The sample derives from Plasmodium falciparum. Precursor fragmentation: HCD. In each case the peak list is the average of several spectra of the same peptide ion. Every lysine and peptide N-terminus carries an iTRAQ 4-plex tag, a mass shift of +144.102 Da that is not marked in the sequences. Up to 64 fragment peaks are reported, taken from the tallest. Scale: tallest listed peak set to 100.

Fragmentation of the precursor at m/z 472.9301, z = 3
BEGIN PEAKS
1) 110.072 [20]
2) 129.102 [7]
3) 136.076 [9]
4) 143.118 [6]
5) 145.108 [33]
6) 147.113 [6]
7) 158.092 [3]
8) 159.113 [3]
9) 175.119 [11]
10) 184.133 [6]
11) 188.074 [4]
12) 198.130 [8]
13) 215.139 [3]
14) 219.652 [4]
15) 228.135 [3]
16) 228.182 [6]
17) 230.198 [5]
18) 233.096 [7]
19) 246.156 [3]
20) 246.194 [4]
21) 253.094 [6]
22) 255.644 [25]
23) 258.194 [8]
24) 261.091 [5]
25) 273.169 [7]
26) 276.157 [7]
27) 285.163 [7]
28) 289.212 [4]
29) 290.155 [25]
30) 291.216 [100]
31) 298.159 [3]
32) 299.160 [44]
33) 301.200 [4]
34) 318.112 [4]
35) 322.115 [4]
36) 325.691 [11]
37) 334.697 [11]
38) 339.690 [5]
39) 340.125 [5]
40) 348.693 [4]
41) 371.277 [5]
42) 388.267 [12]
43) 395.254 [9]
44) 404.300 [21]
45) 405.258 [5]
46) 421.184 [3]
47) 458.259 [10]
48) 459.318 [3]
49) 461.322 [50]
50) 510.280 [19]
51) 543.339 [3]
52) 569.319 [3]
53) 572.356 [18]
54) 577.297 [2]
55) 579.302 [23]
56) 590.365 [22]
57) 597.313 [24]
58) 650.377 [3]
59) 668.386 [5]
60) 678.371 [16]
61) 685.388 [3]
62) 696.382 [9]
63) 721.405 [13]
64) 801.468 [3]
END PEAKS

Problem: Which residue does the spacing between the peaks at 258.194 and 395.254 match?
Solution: The separation is 137.060, consistent with histidine (H) at residue mass 137.059.

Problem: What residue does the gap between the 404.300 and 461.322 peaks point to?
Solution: Gap: 57.022 | Match: glycine (G) | Residue mass: 57.021

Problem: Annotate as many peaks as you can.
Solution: 291.216: y1; 404.300: y2; 461.322: y3; 590.365: y4; 721.405: y5; 258.194: b1; 395.254: b2; 198.130: b2^2; 510.280: b3; 255.644: b3^2; 597.313: b4; 299.160: b4^2; 696.382: b5; 348.693: b5^2; 572.356: y4-18; 579.302: b4-18; 290.155: b4-18^2; 678.371: b5-18; 339.690: b5-18^2; 230.198: a1; 569.319: a4; 668.386: a5; 233.096: int. ME-28; 253.094: int. HD; 261.091: int. ME; 318.112: int. MEG; 322.115: int. HDS-18; 340.125: int. HDS; 110.072: immonium H; 145.108: whole tag

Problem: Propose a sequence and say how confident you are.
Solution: IHDSVMEGLK (very high)

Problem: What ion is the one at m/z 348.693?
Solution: m/z 348.693 is labelled b5^2, which refers to the first 5 residues (IHDSV), charge 2+.

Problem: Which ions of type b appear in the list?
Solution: b1, b2, b3, b4 and b5.

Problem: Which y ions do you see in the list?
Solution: y1, y2, y3, y4 and y5.